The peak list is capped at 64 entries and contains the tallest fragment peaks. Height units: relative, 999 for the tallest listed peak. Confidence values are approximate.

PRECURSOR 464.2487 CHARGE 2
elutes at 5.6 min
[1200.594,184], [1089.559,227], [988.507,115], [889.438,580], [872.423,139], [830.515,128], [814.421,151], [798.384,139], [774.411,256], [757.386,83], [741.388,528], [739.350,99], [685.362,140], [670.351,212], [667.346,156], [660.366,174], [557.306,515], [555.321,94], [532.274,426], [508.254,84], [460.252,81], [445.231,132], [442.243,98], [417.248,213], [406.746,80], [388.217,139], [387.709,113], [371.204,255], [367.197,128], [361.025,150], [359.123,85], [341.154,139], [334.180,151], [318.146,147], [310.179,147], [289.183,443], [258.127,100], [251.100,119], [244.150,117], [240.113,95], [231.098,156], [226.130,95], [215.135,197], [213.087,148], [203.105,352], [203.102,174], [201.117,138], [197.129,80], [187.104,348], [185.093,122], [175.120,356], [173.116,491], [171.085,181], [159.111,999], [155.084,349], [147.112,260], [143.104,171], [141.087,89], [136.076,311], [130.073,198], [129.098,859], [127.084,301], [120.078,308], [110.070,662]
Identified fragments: 147.11 is y1 +K, 371.20 is y3 +HS, 555.32 is y5 +AI, 670.35 is y6 +D, 741.39 is y7 +A, 187.10 is b2 +SV, 159.11 is a2, 110.07 is immonium H
ID: SVADAIHSK (0.98)
PTMs: none
Elemental formula: C39H66N12O14
Precursor mass error: +0.8 ppm
Precursor neutral mass: 926.483 Da

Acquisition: Proteolysis: trypsin.